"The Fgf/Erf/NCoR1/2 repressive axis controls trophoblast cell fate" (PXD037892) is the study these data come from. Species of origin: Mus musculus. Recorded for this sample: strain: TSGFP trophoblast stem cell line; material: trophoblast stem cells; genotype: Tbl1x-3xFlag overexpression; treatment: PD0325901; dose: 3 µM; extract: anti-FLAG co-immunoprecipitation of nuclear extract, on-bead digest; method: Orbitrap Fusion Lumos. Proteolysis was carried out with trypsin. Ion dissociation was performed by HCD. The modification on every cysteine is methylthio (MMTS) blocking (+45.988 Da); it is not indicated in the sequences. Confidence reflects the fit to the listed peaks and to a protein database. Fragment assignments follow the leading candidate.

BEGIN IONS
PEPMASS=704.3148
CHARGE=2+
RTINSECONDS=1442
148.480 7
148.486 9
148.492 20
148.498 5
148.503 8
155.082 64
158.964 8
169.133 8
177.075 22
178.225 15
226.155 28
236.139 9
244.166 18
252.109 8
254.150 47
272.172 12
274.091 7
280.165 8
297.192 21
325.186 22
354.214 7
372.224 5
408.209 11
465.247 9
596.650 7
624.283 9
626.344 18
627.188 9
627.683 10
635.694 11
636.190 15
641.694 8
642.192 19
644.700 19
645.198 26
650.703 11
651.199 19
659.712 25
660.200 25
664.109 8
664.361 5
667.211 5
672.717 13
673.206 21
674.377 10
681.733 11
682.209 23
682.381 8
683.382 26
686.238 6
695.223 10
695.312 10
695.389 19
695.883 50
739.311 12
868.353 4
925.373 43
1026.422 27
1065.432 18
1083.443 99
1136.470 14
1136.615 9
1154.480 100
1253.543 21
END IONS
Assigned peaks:
y4	408.21
y6	624.28
y7	739.31
y8	868.35
y9	925.37
y10	1026.42
y11	1083.44
y12	1154.48
y13	1253.54
b2	155.08
b3	254.15
b4	325.19
y11-18	1065.43
y12-18	1136.47
b3-18	236.14
b6-18	465.25
a3	226.16
a4	297.19
p-18^2+	695.31
Assignment: GPVAGTGEDSESSSK (99%)
Mods: none
Theoretical neutral mass: 1406.6161 Da
Error: -0.8 ppm
Matched intensity: 48%
Cleavages seen: 9 of 14
Species: Mus musculus
Precursor neutral mass: 1406.615 Da
Stretches of unproven order: G1-P2, S10-E11, S12-K15